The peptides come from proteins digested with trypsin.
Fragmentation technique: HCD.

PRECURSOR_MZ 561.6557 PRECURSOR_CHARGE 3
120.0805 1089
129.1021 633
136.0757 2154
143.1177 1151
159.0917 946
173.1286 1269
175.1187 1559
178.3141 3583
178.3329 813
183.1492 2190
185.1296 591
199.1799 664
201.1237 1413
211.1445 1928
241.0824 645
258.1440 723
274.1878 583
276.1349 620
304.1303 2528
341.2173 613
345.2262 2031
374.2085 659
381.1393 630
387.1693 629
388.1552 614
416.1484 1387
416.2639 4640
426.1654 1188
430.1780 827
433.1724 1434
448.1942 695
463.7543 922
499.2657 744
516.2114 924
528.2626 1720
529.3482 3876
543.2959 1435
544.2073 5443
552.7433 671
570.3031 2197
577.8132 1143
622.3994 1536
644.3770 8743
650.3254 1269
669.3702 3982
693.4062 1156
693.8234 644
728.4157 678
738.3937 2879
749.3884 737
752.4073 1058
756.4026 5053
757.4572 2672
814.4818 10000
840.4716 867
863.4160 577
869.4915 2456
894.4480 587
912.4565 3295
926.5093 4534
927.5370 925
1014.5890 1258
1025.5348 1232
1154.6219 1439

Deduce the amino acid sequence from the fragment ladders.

From precursor m/z 561.6557 and charge 3+, the neutral mass comes to 1681.945 Da.

y series, C-terminal end first, starting from the mass of water plus a proton (19.018):
y1 175.1187: +156.1009 = R
y2 274.1878: +99.0691 = V
y3 345.2262: +71.0384 = A
y4 416.2639: +71.0377 = A
y5 529.3482: +113.0843 = L/I
y6 644.3770: +115.0288 = D
y7 757.4572: +113.0802 = L/I
y8 814.4818: +57.0246 = G
y10 1014.5890: +200.1072 = maybe L/I + S, or T + V; order not shown
How far from the last y ion to MH+? 668.36 = a stretch that the mass alone does not identify

Starting from a proton (1.007), the b series reads from the N-terminus:
b(n) 499.2657: +498.2584 = a stretch that the mass alone does not identify
b(n) 570.3031: +71.0374 = A
b(n) 669.3702: +99.0671 = V
b(n) 756.4026: +87.0324 = S
b(n) 869.4915: +113.0889 = L/I
b(n) 926.5093: +57.0178 = G
b(n) 1154.6219: +228.1126 = maybe D + L/I, or E + V, or M + P; order not shown

Result: {498.2584}AVSLGLDLAAVR, incomplete where a mass is shown. Leu and Ile weigh the same, so both are written L.

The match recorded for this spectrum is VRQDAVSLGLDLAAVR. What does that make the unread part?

- VRQD: calculated 498.255, observed 498.2584
Total: 1681.948 Da calculated, 1681.945 Da from the precursor.

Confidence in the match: near certain
Annotation: {"b(2)-17^2+": 120.0805, "int. SL-28": 173.1286, "y(1)": 175.1187, "int. LA": 185.1296, "int. SL": 201.1237, "int. AVS": 258.1440, "y(2)": 274.1878, "y(3)": 345.2262, "y(4)": 416.2639, "b(9)^2+": 463.7543, "b(4)": 499.2657, "y(5)": 529.3482, "b(5)": 570.3031, "b(11)^2+": 577.8132, "y(6)": 644.3770, "b(6)": 669.3702, "b(7)-18": 738.3937, "b(7)": 756.4026, "y(7)": 757.4572, "y(8)": 814.4818, "b(8)": 869.4915, "b(9)": 926.5093, "y(10)": 1014.5890, "b(11)": 1154.6219}